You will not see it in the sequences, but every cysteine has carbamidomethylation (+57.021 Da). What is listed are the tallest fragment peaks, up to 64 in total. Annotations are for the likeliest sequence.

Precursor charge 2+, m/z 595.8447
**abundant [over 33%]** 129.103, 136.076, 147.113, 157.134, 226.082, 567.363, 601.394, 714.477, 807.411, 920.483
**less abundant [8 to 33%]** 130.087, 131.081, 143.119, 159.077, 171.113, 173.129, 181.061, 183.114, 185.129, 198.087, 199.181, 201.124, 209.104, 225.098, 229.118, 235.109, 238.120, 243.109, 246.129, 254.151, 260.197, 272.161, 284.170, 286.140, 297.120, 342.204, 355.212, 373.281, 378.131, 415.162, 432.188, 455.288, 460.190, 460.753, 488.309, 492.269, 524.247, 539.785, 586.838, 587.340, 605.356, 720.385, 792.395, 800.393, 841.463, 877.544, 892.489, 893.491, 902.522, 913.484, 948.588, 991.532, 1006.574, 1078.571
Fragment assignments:
ion	m/z
y1	147.113
y2	260.197
y3	373.281
y4	488.309
y5	601.394
y6	714.477
y7	877.544
b2	243.109
y1-18	129.103
y1-17	130.087
b2-18	225.098
b2-17	226.082
b3-17	297.120
b7-18	800.393
b8-18	913.484
p-18^2+	586.838
int LLD	342.204
int LLDL	455.288
imm. Y	136.076
p-18^2+ iso1	587.340
Leading candidate: QNAYLLDLLK, 0.99
Modified residues: none
Elemental formula: C55H91N13O16
Precursor error: +3.5 ppm
Explained intensity: 42%
Cleavages seen: 8 of 9

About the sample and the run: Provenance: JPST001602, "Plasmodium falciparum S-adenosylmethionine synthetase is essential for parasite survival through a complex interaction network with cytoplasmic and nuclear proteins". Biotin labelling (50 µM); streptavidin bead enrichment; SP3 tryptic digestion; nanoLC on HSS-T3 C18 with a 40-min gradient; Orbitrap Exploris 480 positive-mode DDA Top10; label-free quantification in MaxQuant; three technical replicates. The sample: organism: Plasmodium falciparum; strain: NF54; extract: streptavidin pull-down of biotinylated proteins; method: nanoLC-MS/MS Orbitrap Exploris 480 DDA positive mode. The protein sample was treated with trypsin for digestion. Precursor fragmentation: HCD.